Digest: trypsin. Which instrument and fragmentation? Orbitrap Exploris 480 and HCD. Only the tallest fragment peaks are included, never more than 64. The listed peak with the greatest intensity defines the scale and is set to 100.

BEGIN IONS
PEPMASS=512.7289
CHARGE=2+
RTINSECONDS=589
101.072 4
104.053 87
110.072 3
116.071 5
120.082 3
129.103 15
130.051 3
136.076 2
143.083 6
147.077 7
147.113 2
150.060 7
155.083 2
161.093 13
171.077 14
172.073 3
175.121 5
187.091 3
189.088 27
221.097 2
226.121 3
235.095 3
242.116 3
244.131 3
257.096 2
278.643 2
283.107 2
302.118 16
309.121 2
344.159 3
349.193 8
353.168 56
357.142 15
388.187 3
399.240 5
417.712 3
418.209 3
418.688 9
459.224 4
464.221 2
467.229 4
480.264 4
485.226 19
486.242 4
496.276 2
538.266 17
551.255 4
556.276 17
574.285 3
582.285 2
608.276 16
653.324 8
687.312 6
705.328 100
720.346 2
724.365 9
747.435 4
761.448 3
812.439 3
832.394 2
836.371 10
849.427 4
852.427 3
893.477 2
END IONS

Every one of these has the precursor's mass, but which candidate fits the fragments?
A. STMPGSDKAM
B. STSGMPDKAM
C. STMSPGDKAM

A
Matched b and y ions per candidate: 11 for A, 7 for B and 9 for C.

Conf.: near certain, 99%
Assigned peaks: 104.053 -> immonium M; 150.060 -> y1; 155.083 -> PG internal; 161.093 -> a2; 171.077 -> b2-H2O; 189.088 -> b2; 221.097 -> y2; 242.116 -> PGS internal; 244.131 -> DK internal; 302.118 -> b3-H2O; 344.159 -> y7-H2O++; 349.193 -> y3; 353.168 -> y7++; 357.142 -> PGSD internal; 388.187 -> GSDK internal; 418.688 -> y8++; 464.221 -> y4; 551.255 -> y5; 556.276 -> PGSDKA internal; 608.276 -> y6; 687.312 -> y7-H2O; 705.328 -> y7; 836.371 -> y8